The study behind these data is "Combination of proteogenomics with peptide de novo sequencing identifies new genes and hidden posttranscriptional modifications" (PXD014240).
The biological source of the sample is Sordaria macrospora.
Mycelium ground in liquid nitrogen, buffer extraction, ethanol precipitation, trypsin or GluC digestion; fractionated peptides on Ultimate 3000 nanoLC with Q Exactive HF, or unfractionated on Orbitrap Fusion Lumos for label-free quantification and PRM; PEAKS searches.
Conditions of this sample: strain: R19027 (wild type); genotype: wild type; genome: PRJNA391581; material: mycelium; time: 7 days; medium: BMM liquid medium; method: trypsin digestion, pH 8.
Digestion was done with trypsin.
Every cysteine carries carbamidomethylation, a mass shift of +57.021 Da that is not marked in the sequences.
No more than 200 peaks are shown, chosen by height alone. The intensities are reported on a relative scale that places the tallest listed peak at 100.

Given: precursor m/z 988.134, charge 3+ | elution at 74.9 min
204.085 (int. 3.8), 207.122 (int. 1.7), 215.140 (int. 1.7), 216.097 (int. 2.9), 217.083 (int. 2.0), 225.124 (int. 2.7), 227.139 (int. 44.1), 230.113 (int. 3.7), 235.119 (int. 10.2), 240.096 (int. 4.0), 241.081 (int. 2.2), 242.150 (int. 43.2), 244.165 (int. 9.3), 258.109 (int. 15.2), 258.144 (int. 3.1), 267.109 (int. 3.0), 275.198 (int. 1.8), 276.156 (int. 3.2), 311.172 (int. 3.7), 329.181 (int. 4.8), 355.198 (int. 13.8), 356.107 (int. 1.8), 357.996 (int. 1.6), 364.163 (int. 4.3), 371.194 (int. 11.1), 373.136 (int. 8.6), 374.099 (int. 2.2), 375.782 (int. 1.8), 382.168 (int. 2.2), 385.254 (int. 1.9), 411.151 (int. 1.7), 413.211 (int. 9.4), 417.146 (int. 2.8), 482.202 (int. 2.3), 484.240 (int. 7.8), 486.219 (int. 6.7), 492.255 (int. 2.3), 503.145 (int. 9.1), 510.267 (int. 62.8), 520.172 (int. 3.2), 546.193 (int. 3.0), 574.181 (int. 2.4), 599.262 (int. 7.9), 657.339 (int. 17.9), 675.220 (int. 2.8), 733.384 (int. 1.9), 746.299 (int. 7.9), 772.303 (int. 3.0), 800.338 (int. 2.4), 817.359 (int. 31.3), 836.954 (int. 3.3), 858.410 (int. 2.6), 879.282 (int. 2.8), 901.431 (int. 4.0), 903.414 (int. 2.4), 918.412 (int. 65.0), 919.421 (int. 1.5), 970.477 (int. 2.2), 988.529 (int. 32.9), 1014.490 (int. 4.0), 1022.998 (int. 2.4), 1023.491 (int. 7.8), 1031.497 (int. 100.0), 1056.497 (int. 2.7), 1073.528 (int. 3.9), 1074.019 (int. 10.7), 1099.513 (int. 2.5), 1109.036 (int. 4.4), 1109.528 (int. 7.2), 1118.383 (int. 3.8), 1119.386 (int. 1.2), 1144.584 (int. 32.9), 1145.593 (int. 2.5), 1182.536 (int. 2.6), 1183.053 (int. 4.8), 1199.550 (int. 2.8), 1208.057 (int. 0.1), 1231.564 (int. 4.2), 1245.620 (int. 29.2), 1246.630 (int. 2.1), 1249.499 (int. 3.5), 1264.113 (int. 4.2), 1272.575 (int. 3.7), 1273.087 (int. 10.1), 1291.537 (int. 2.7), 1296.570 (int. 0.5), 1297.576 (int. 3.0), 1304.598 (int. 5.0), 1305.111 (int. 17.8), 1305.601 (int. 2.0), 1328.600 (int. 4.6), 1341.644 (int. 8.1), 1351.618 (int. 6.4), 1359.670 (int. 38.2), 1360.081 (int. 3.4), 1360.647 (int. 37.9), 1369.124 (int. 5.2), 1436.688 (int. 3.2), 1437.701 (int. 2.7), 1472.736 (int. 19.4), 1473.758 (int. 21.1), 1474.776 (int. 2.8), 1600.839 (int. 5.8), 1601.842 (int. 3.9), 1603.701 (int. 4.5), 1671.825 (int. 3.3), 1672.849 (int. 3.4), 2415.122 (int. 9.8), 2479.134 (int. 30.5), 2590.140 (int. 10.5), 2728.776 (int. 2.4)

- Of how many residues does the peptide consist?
  Length: 25 residues.

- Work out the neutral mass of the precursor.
  2961.380 Da, i.e. (m/z − 1.00728) × 3.

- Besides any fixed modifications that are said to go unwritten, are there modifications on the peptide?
  Yes, report acetylation on the N-terminus and oxidation on M6.

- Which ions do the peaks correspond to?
  276.156 -> y2 +EK; 413.211 -> y3 +H; 510.267 -> y4 +P; 657.339 -> y5 +F; 817.359 -> y6 +C; 918.412 -> y7 +T; 1031.497 -> y8 +L; 1144.584 -> y9 +I; 1245.620 -> y10 +T; 1359.670 -> y11 +N; 1472.736 -> y12 +I; 1600.839 -> y13 +K; 1109.036 -> y19^2; 2479.134 -> y21 +DM[Oxidation]; 1304.598 -> y22^2 +E; 227.139 -> b2 +[Acetyl]-AI; 355.198 -> b3 +Q; 484.240 -> b4 +E; 599.262 -> b5 +D; 746.299 -> b6 +M[Oxidation]; 1603.701 -> b14; 1022.998 -> b18^2; 1073.528 -> b19^2 +T; 258.144 -> y2-18; 492.255 -> y4-18; 800.338 -> y6-17; 1014.490 -> y8-17; 1341.644 -> y11-18; 1231.564 -> y21-17^2; 2590.140 -> y22-18; 207.122 -> internal-PH-28; 215.140 -> internal-TI; 216.097 -> internal-NT; 217.083 -> internal-TD; 230.113 -> internal-QE-28; 235.119 -> internal-PH; 240.096 -> internal-QE-18; 242.150 -> internal-IQ; 258.109 -> internal-QE; 267.109 -> internal-HE; 311.172 -> internal-EAK-18; 329.181 -> internal-EAK; 364.163 -> internal-PHE; 371.194 -> internal-IQE; 373.136 -> internal-QED; 486.219 -> internal-IQED; 520.172 -> internal-QEDM[Oxidation]; 919.421 -> y7 isotope; 1109.528 -> y19^2 isotope; 1145.593 -> y9 isotope; 1246.630 -> y10 isotope; 1601.842 -> y13 isotope

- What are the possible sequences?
  [Acetyl]-AIQEDM[Oxidation]ATDEEAKINTILTCFPHEK, very high